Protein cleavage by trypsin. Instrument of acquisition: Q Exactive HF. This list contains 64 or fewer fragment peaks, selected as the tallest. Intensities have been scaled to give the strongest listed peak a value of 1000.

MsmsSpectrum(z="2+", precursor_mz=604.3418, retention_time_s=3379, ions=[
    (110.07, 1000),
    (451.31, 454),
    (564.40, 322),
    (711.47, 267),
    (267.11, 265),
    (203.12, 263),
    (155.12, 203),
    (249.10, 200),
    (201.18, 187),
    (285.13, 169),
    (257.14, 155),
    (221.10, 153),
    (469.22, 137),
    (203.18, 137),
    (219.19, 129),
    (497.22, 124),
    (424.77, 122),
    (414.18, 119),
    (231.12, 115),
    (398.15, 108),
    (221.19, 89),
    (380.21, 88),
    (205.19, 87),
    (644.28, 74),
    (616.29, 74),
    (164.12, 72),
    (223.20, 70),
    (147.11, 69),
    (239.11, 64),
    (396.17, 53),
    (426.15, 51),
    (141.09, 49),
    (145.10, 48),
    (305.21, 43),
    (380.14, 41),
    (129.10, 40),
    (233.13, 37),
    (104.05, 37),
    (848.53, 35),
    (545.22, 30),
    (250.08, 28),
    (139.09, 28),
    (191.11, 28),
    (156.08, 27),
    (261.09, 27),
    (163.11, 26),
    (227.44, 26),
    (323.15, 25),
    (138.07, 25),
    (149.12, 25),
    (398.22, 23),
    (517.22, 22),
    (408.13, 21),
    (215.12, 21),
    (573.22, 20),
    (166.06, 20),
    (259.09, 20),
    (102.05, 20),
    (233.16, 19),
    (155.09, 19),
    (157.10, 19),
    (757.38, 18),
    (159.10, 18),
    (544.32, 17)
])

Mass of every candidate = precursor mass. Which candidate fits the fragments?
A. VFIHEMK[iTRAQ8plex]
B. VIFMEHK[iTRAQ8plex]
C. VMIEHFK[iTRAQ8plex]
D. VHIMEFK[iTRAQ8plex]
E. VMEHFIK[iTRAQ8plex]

Candidate E: VMEHFIK[iTRAQ8plex].

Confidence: fairly confident
Fragment ions:
| m/z | ion |
|---|---|
| 102.05 | Imm-E |
| 104.05 | Imm-M |
| 110.07 | Imm-H |
| 203.12 | a2 |
| 231.12 | b2 |
| 239.11 | EH-CO internal |
| 249.10 | EH-H2O internal |
| 257.14 | HF-CO internal |
| 261.09 | ME internal |
| 267.11 | EH internal |
| 285.13 | HF internal |
| 305.21 | cleaved tag |
| 380.14 | MEH-H2O internal |
| 396.17 | EHF-H2O internal |
| 398.15 | MEH internal |
| 398.22 | HFI internal |
| 414.18 | EHF internal |
| 424.77 | y4^2+ |
| 451.31 | y1 |
| 469.22 | a4 |
| 497.22 | b4 |
| 545.22 | MEHF internal |
| 564.40 | y2 |
| 616.29 | a5 |
| 644.28 | b5 |
| 711.47 | y3 |
| 848.53 | y4 |